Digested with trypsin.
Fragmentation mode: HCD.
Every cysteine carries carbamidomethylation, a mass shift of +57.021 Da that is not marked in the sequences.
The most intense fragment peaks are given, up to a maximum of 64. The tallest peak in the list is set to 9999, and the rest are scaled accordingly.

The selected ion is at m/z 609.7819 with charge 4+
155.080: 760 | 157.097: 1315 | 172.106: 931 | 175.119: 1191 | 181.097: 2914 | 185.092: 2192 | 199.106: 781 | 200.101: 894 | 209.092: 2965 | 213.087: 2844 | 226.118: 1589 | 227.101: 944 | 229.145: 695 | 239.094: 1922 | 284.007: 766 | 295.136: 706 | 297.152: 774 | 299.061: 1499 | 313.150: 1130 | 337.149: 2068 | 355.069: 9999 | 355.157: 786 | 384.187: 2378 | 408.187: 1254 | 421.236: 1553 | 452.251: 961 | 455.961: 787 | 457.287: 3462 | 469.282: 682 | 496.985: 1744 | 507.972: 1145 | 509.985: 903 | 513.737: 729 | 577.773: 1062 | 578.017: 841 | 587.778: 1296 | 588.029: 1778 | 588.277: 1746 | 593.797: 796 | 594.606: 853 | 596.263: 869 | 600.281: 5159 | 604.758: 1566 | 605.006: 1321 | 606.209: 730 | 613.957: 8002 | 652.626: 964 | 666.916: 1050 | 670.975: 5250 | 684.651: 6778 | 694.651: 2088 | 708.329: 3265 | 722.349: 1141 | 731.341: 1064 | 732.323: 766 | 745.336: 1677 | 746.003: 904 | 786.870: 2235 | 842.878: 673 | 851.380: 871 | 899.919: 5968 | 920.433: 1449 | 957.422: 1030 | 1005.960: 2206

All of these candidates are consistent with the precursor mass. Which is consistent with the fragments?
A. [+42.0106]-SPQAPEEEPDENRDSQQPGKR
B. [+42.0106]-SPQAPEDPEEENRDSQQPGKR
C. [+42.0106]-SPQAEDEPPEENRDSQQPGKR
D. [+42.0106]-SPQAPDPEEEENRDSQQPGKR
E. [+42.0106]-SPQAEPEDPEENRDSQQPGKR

D
Series b and y, matched ions: 9 for A, 11 for B, 9 for C, 14 for D and 9 for E.

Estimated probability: 0.99
Fragment ions:
m/z 175.119: y1
m/z 457.287: y4
m/z 229.145: y4^2
m/z 722.349: y12^2
m/z 786.870: y13^2
m/z 851.380: y14^2
m/z 899.919: y15^2
m/z 600.281: y15^3
m/z 957.422: y16^2
m/z 1005.960: y17^2
m/z 670.975: y17^3
m/z 694.651: y18^3
m/z 227.101: b2
m/z 355.157: b3
m/z 172.106: y3-NH3^2
m/z 842.878: y14-NH3^2
m/z 209.092: b2-H2O
m/z 337.149: b3-H2O
m/z 408.187: b4-H2O
m/z 199.106: a2